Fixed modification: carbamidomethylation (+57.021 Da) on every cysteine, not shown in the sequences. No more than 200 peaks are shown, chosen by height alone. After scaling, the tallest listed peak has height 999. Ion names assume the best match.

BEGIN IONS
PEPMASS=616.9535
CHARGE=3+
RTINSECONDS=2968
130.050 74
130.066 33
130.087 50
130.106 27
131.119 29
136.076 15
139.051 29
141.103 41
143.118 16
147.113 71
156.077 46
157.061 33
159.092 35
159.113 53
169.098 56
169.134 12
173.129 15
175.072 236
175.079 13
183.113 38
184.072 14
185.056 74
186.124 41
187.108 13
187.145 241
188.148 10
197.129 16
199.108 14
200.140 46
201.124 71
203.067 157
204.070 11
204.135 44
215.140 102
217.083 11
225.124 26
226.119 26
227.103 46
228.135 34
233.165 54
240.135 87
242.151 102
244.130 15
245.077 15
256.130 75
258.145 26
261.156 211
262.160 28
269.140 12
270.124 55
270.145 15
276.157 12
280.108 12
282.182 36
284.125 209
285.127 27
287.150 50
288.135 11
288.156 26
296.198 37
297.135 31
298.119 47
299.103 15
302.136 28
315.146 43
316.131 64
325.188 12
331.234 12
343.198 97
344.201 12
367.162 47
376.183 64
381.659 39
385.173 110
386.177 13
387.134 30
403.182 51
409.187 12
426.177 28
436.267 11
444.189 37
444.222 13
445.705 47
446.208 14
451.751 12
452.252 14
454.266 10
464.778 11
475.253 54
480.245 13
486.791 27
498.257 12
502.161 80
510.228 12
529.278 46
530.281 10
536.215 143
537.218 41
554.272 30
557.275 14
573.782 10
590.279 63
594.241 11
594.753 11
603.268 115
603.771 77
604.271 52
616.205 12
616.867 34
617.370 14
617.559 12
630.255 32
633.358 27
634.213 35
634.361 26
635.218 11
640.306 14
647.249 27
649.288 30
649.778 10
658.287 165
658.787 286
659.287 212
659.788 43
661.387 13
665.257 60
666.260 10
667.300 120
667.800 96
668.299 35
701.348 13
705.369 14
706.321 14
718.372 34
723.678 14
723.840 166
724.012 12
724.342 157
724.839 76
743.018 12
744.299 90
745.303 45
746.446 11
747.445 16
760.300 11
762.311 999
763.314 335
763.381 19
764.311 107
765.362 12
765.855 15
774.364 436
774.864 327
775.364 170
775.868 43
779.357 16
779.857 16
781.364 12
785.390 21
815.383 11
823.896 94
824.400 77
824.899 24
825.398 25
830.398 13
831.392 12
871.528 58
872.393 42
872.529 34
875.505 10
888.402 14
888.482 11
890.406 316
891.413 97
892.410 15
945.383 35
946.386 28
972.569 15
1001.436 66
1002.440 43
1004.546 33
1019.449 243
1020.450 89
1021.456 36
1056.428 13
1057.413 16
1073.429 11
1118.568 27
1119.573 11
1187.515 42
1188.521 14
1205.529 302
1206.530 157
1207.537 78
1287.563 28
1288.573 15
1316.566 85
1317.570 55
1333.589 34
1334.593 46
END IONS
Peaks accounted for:
y1 147.113
y2 204.135
y3 261.156
y4 376.183
y5 536.215
y6 665.257
y7 762.311
y7²⁺ 381.659
y8 890.406
y8²⁺ 445.705
y9 1019.449
y9²⁺ 510.228
y10 1205.529
y10²⁺ 603.268
y11 1333.589
y11²⁺ 667.300
y12²⁺ 723.840
y13²⁺ 774.364
y14²⁺ 823.896
b2 203.067
b3 302.136
b4 403.182
y1-NH3 130.087
y2-H2O 186.124
y2-NH3 187.108
y3-NH3 244.130
y6-H2O 647.249
y7-H2O 744.299
y8-H2O 872.393
y9-H2O 1001.436
y10-H2O 1187.515
y10-NH3²⁺ 594.753
y11-NH3 1316.566
y11-H2O²⁺ 658.287
y11-NH3²⁺ 658.787
y13-H2O²⁺ 765.362
y13-NH3²⁺ 765.855
y14-NH3²⁺ 815.383
b2-H2O 185.056
b3-H2O 284.125
b4-H2O 385.173
b5-H2O 498.257
a2 175.072
internal VT-CO 173.129
internal VT-H2O 183.113
internal TL-CO 187.145
internal TL-H2O 197.129
internal PE-CO 199.108
internal VT 201.124
internal TL 215.140
internal PE 227.103
internal EK-H2O 240.135
internal LQ 242.151
internal EK 258.145
internal SVT-H2O 270.145
internal QW-CO 287.150
internal WE-CO 288.135
internal SVT 288.156
internal WE-H2O 298.119
internal QW 315.146
internal WE 316.131
internal TLQ-H2O 325.188
internal TLQ 343.198
internal PEC 387.134
internal QWE-H2O 426.177
internal QWE 444.189
internal PECD 502.161
internal TLQW 529.278
internal LQWE 557.275
internal PECDGG 616.205
immonium W 159.092
internal TL-CO+i 188.148
b2+i 204.070
y3+i 262.160
b3-H2O+i 285.127
internal TLQ+i 344.201
b4-H2O+i 386.177
y8²⁺+i 446.208
internal TLQW+i 530.281
y5+i 537.218
y10²⁺+i 603.771
y10²⁺+2i 604.271
y11-NH3²⁺+i 659.287
y11-NH3²⁺+2i 659.788
y6+i 666.260
y11²⁺+i 667.800
y11²⁺+2i 668.299
y12²⁺+i 724.342
y12²⁺+2i 724.839
y7-H2O+i 745.303
y7+i 763.314
y7+2i 764.311
y13²⁺+i 774.864
y13²⁺+2i 775.364
y13²⁺+3i 775.868
y14²⁺+i 824.400
y14²⁺+2i 824.899
y14²⁺+3i 825.398
y8+i 891.413
y8+2i 892.410
y9-H2O+i 1002.440
y9+i 1020.450
y9+2i 1021.456
y10-H2O+i 1188.521
y10+i 1206.530
y10+2i 1207.537
y11-NH3+i 1317.570
y11+i 1334.593
Best candidate: DSVTLQWEKPECDGGK (confidence 99%)
Modified residues: only the fixed ones
Formula: C78H121N21O29S
Precursor mass error: +1.5 ppm
From protein: Titin (Ttn, A2ASS6)

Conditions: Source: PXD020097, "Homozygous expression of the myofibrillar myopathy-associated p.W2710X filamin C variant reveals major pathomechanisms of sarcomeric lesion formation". In terms of species, the sample is from Mus musculus. Recorded for this sample: material: soleus muscle fiber sarcoplasm, laser-microdissected; extract: tryptic digest. The protease used was trypsin. Tandem mass spectra were obtained on Q Exactive.